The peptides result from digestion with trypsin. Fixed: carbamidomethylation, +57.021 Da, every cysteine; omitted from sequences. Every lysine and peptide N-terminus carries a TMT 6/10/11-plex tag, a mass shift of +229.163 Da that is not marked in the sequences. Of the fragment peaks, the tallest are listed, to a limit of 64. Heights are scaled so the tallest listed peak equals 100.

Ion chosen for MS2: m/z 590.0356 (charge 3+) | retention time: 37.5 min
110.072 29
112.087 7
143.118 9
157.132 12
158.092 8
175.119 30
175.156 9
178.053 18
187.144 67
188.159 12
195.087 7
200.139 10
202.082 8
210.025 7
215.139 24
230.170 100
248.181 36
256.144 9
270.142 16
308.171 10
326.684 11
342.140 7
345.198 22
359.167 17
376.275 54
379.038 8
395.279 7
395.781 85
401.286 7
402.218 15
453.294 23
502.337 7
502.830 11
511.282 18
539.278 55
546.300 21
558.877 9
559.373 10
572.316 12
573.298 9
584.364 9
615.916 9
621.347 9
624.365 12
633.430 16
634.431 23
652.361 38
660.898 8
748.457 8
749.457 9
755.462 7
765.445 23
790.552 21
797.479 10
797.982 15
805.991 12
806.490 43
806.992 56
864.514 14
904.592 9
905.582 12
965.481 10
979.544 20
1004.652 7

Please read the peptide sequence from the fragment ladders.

A precursor at m/z 590.0356 with charge 3+ means a neutral mass of 1767.085 Da.

The y series goes from the C-terminus, and its starting value is water plus a proton (19.018):
y1 376.275: +357.257 = K(+229.16)
y3 790.552: +414.277 = a gap (could be G + K(+229.16), in either order)
y4 904.592: +114.040 = N
Between the last y ion and the whole peptide (MH+): 863.50 = residues not identified by this step

The b ions, taken from the N-terminus, build up from a proton (1.007):
b1 345.198: +344.191 = D with the terminal +229.16
b2 402.218: +57.020 = G
b3 539.278: +137.060 = H
b4 652.361: +113.083 = L/I
b5 765.445: +113.084 = L/I
b6 864.514: +99.069 = V

Result: DGHLLVN[414.277 Da]K, incomplete where a mass is shown. Each L may be isoleucine.

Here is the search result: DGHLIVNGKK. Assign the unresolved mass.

Gap 414.277 -> GK(tmt) (414.279)
Calculated mass 1767.098 Da; observed 1767.085 Da.

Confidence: probable, 90%
Peaks accounted for: [(376.275, "y1+"), (790.552, "y3+"), (395.781, "y3++"), (904.592, "y4+"), (502.337, "y5++"), (558.877, "y6++"), (345.198, "b1+"), (402.218, "b2+"), (539.278, "b3+"), (270.142, "b3++"), (652.361, "b4+"), (326.684, "b4++"), (765.445, "b5+"), (864.514, "b6+"), (511.282, "a3+"), (624.365, "a4+"), (584.364, "parent-NH3+++"), (308.171, "int. GHL"), (110.072, "Imm-H"), (230.170, "intact tag")]